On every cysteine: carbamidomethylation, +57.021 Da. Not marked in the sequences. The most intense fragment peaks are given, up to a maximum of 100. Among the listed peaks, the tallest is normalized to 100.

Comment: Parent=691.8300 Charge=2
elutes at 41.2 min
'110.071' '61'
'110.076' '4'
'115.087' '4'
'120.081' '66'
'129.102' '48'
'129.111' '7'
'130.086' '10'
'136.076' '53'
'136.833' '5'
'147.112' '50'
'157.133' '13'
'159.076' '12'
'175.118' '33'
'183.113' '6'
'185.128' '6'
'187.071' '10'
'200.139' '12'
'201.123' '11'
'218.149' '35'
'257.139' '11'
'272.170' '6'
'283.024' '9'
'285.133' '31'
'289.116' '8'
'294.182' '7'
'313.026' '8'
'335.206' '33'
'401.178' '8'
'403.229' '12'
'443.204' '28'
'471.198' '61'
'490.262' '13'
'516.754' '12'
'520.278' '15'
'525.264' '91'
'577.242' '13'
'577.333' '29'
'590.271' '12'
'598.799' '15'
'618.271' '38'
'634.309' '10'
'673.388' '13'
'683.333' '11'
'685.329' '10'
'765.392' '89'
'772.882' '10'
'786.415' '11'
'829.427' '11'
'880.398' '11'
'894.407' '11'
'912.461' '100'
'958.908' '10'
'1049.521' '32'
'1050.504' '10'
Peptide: DAFHFFQSGQAK
P(correct): 0.99
Chemical formula: C64H87N17O18
Precursor error: +2.9 ppm
Source protein: Clustered mitochondria protein homolog (CLUH, O75153)
Position in protein: 977-988
Precursor neutral mass: 1381.645 Da
Order taken from the database: F6-Q7, G9-Q10
Ion assignments: y8 912.461, y9 2+ 525.264, y7 765.392, Imm-F 120.081, b4 471.198, Imm-H 110.071, y1 147.112, y1-H2O 129.102, b5 618.271, y2 218.149, y9 1049.521, internal-FH 285.133, a4 443.204, y10 2+ 598.799, y5 490.262, y2-H2O 200.139, a2 159.076, y10-NH3 2+ 590.271, y9-NH3 2+ 516.754, y4 403.229, internal-FH-CO 257.139, y2-NH3 201.123, y11 2+ 634.309, b2 187.071, y1-NH3 130.086, internal-QSGQ 401.178

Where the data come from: Organism(s): Homo sapiens. Fragmentation by HCD.